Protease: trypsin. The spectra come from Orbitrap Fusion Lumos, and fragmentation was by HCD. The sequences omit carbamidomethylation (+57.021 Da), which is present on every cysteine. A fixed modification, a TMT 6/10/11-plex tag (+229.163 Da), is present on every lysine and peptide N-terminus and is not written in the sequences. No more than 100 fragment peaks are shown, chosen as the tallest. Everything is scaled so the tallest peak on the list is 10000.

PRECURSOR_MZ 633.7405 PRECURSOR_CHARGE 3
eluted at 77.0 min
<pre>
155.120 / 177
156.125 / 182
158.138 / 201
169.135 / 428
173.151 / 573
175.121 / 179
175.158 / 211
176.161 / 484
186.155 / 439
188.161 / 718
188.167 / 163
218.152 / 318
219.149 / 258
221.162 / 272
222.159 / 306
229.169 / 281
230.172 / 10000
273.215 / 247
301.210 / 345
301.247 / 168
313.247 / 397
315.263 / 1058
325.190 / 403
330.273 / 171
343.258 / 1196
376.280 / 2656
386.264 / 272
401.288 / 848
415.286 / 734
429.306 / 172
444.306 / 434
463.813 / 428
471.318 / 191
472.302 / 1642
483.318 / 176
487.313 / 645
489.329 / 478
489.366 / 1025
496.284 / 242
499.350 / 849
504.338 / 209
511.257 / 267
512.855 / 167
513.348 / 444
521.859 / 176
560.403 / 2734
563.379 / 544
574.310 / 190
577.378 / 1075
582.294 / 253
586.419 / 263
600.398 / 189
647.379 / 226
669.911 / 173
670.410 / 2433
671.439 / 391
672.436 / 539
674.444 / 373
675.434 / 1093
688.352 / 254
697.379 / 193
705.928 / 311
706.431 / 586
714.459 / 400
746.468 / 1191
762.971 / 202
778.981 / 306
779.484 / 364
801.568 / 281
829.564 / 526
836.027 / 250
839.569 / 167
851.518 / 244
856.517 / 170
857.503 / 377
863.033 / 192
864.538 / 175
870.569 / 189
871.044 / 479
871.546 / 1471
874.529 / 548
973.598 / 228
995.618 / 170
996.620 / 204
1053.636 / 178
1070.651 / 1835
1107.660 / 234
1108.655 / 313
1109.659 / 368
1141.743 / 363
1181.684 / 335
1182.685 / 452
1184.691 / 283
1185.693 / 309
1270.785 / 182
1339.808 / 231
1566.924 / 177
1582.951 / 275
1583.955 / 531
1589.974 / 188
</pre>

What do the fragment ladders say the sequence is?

The precursor ion (m/z 633.7405, charge 3+) has a neutral mass of 1898.200 Da.

y series from the C-terminal end, starting value H2O + H+ (19.018):
y1 376.280: +357.262 = K(+229.16)
y2 489.366: +113.086 = L/I
y3 560.403: +71.037 = A
y4 675.434: +115.031 = D
y5 746.468: +71.034 = A
y6 874.529: +128.061 = Q
y7 973.598: +99.069 = V
y8 1070.651: +97.053 = P
From the last y ion to the intact peptide (MH+): 828.56 = a gap (residues unknown)

The b ladder begins at 1.007 (a proton) and is read from the N-terminus:
b1 343.258: +342.251 = L/I with the terminal +229.16
b2 472.302: +129.044 = tentatively E
b3 829.564: +357.262 = K(+229.16)
b(n) 1339.808: +510.244 = a gap (residues unknown)
MH+ less water exceeds the last b ion by 541.39, corresponding to a gap (residues unknown)

Putting the steps together: L<129.044>KPVQADALK. This is not a full sequence. Each L may be isoleucine.

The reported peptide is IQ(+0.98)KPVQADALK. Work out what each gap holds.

129.044 = Q(+0.98) (calculated 129.043)
Its calculated mass is 1898.181 Da, and the precursor gives 1898.200.

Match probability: 99%
Peak labels: 230.17 (intact tag), 315.26 (a1), 325.19 (internal-PVQ), 343.26 (b1), 376.28 (y1), 415.29 (b3^2), 444.31 (a2), 463.81 (b4^2), 472.30 (b2), 487.31 (internal-Q(+0.98)K), 489.37 (y2), 504.34 (b5-H2O^2), 511.26 (internal-PVQAD), 513.35 (b5^2), 560.40 (y3), 577.38 (b6^2), 582.29 (internal-PVQADA), 670.41 (b8^2), 675.43 (y4), 705.93 (b9^2), 714.46 (y9^2), 746.47 (y5), 778.98 (y10^2), 779.48 (y10^2 iso1), 801.57 (a3), 829.56 (b3), 856.52 (y6-H2O), 857.50 (y6-NH3), 874.53 (y6), 973.60 (y7), 1070.65 (y8), 1339.81 (b8)